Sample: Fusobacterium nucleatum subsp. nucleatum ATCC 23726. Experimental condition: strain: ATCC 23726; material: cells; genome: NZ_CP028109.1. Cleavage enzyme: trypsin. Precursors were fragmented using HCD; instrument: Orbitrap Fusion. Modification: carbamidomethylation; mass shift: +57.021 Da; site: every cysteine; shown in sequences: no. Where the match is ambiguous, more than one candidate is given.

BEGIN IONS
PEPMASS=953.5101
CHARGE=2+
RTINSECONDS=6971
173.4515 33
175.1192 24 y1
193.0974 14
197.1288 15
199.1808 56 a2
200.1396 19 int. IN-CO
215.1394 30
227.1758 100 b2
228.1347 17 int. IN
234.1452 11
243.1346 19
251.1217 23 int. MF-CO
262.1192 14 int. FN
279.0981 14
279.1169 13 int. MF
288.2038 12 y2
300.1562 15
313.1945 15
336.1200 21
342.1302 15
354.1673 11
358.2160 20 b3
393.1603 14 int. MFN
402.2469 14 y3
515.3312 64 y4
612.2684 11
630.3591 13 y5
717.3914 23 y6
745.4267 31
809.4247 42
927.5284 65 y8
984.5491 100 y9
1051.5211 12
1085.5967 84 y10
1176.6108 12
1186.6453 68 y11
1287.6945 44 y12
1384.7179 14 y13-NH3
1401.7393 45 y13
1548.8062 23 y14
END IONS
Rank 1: LLMFNTTTGPLSDINLR
Conf.: 99%
PTMs: none
Molecular formula: C84H140N22O26S
Error: +1.4 ppm
Matched intensity: 73%
Protein match: Nickel ABC transporter, periplasmic nickel-binding protein (nikA, D5RAX1)
Location: 283-299
Neutral mass: 1905.006 Da
Stretches of unproven order: P10-L11